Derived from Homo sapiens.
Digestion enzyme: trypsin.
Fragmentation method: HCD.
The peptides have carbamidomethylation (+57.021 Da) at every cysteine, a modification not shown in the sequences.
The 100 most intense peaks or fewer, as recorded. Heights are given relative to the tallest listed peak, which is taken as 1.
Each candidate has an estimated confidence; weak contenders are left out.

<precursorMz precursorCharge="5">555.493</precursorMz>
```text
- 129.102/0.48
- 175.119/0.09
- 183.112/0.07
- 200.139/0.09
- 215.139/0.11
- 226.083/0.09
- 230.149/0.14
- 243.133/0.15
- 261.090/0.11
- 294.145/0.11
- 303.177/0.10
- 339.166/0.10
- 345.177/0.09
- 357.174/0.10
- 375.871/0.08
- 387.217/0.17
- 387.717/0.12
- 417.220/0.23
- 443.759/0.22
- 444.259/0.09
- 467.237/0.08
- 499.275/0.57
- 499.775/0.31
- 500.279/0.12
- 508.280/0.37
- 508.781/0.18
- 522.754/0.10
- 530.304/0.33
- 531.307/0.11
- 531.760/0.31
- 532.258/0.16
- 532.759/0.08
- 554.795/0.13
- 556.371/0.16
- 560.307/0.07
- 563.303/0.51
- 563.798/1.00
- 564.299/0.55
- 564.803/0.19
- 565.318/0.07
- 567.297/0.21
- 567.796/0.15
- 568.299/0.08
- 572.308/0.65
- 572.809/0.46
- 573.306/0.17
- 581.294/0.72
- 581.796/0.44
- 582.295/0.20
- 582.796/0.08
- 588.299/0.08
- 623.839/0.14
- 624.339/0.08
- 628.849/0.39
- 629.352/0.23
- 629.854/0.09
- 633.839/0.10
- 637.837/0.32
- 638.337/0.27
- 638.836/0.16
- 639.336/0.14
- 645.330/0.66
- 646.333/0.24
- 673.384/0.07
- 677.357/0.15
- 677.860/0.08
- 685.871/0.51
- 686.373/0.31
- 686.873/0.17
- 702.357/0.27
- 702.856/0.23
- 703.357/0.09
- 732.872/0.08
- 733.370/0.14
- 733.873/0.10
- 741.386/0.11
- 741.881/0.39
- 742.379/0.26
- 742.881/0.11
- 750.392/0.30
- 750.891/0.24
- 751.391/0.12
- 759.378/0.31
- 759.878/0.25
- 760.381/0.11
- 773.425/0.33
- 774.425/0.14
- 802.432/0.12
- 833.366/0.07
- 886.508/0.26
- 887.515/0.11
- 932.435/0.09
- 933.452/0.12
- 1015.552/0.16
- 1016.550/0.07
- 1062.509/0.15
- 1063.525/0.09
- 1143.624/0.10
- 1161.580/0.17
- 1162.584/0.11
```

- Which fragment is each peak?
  [(175.119, "y1+ +R"), (303.177, "y2+ +Q"), (417.220, "y3+ +N"), (530.304, "y4+ +L"), (645.330, "y5+ +D"), (773.425, "y6+ +K"), (387.217, "y6++"), (886.508, "y7+ +L"), (443.759, "y7++"), (1015.552, "y8+ +E"), (508.280, "y8++"), (572.308, "y9++ +Q"), (628.849, "y10++ +L"), (685.871, "y11++ +N"), (750.392, "y12++ +E"), (230.149, "b2+ +TK"), (345.177, "b3+ +D"), (560.307, "b5+ +SK"), (673.384, "b6+ +L"), (802.432, "b7+ +E"), (467.237, "b8++ +M"), (1062.509, "b9+ +E"), (531.760, "b9++"), (1161.580, "b10+ +V"), (581.294, "b10++"), (637.837, "b11++ +L"), (702.357, "b12++ +E"), (759.378, "b13++ +N"), (499.275, "y8-H2O++"), (563.303, "y9-H2O++"), (563.798, "y9-NH3++"), (677.357, "y11-NH3++"), (741.386, "y12-H2O++"), (741.881, "y12-NH3++"), (522.754, "b9-H2O++"), (215.139, "int. LE-CO"), (243.133, "int. LE"), (261.090, "int. EM"), (339.166, "int. LEN-H2O"), (357.174, "int. LEN"), (387.717, "y6++ isotope"), (444.259, "y7++ isotope"), (499.775, "y8-H2O++ isotope"), (500.279, "y8-H2O++ 2nd isotope"), (508.781, "y8++ isotope"), (531.307, "y4+ isotope"), (532.258, "b9++ isotope"), (532.759, "b9++ 2nd isotope"), (564.299, "y9-NH3++ isotope"), (564.803, "y9-NH3++ 2nd isotope"), (572.809, "y9++ isotope"), (573.306, "y9++ 2nd isotope"), (581.796, "b10++ isotope"), (582.295, "b10++ 2nd isotope"), (582.796, "b10++ 3rd isotope"), (629.352, "y10++ isotope"), (629.854, "y10++ 2nd isotope"), (638.337, "b11++ isotope"), (638.836, "b11++ 2nd isotope"), (639.336, "b11++ 3rd isotope"), (646.333, "y5+ isotope"), (677.860, "y11-NH3++ isotope"), (686.373, "y11++ isotope"), (686.873, "y11++ 2nd isotope"), (702.856, "b12++ isotope"), (703.357, "b12++ 2nd isotope"), (742.379, "y12-NH3++ isotope"), (742.881, "y12-NH3++ 2nd isotope"), (750.891, "y12++ isotope"), (751.391, "y12++ 2nd isotope"), (759.878, "b13++ isotope"), (760.381, "b13++ 2nd isotope"), (774.425, "y6+ isotope"), (887.515, "y7+ isotope"), (1016.550, "y8+ isotope"), (1162.584, "b10+ isotope")]

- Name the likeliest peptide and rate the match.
  1) TKDSKLEMEVLENLQELKDLNQR (near certain)

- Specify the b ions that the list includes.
  b2, b3, b5, b6, b7, b8, b9, b10, b11, b12 and b13.

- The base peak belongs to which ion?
  The m/z 563.798 peak is y9-NH3++, meaning the last 9 residues (QELKDLNQR), charge 2+ after loss of ammonia.

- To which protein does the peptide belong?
  Splicing factor YJU2 (YJU2, Q9BW85), residues 141 to 163.

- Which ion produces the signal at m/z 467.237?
  Assignment for m/z 467.237: b8++, i.e. the first 8 residues (TKDSKLEM), charge 2+.